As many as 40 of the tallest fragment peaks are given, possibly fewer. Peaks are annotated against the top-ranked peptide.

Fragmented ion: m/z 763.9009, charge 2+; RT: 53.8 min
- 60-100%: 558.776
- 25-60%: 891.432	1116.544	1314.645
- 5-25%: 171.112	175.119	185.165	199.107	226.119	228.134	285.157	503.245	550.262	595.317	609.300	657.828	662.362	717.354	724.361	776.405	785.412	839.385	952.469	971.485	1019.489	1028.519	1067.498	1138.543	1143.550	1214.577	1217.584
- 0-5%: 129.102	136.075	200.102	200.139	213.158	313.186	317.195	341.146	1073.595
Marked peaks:
  171.112 int(PT-CO)
  175.119 y1
  185.165 a2
  199.107 int(PT)
  213.158 b2
  226.119 int(PQ)
  317.195 y3
  341.146 int(PQD)
  550.262 y10-NH3^2
  558.776 y10^2
  609.300 y11^2
  657.828 y12^2
  662.362 y6
  776.405 y7
  891.432 y8
  1019.489 y9
  1116.544 y10
  1217.584 y11
  1314.645 y12
Possible sequences:
1. LVPTPQDNPTFAAR | very strong
Modified residues: none | Chemical formula: C68H107N19O21 | Monoisotopic mass: 1525.7889 Da

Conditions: The sample comes from Toxoplasma gondii ME49. The sample: strain: ME49; extract: in-gel tryptic digest. Digested with trypsin. Run on Orbitrap Eclipse.